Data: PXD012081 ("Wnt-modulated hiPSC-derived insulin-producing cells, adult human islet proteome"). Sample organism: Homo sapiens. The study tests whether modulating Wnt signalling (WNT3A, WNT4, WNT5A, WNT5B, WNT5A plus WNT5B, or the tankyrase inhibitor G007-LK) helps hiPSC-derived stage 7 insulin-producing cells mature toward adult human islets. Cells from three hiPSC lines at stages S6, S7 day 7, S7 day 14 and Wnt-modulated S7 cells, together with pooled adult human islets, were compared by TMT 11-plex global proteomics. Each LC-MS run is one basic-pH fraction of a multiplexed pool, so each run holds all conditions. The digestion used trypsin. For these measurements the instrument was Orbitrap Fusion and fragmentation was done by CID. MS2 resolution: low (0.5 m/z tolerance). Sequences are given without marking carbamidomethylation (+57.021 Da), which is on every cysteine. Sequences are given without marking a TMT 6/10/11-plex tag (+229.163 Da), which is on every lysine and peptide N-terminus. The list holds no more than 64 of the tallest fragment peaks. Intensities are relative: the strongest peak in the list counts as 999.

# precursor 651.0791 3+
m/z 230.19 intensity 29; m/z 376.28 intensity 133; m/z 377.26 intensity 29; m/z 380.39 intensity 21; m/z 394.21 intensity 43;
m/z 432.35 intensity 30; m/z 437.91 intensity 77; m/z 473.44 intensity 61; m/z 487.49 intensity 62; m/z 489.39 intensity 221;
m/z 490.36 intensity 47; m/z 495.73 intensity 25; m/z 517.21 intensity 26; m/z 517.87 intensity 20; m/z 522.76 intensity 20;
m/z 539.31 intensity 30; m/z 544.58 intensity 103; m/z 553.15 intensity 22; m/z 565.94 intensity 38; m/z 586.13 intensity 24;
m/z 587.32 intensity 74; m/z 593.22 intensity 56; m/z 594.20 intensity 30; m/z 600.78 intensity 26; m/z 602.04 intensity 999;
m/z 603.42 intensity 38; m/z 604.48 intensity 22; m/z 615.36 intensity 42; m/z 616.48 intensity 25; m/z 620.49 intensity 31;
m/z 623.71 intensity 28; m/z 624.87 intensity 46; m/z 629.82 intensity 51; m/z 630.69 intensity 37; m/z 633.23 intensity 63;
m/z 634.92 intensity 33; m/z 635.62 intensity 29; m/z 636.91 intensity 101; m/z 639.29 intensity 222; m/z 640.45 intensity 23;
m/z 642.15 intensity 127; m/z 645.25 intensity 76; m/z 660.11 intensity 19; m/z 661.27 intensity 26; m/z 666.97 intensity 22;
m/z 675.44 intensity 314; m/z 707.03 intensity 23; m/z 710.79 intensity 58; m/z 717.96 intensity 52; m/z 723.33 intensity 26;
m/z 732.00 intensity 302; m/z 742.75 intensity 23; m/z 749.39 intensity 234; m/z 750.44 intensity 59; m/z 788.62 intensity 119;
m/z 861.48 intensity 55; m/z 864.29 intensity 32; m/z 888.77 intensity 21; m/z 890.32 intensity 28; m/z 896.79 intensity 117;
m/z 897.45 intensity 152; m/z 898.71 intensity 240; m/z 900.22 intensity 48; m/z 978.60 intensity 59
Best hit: SKISVNDFIIK
Probability: 99%
Also possible: nothing close
Mods: only the fixed ones | Elemental formula: C82[13C]12H158N17[15N]3O23 | Calculated mass: 1950.2122 Da | Error: +1.7 ppm | Matched intensity: 55%
Peak identities: 376.28 (y1), 377.26 (y1 isotope), 489.39 (y2), 490.36 (y2 isotope), 539.31 (y7 2+), 544.58 (b6 2+), 602.04 (b7 2+), 639.29 (y9 2+), 675.44 (b8 2+), 732.00 (b9 2+), 749.39 (y4), 750.44 (y4 isotope), 788.62 (b10 2+), 978.60 (y6)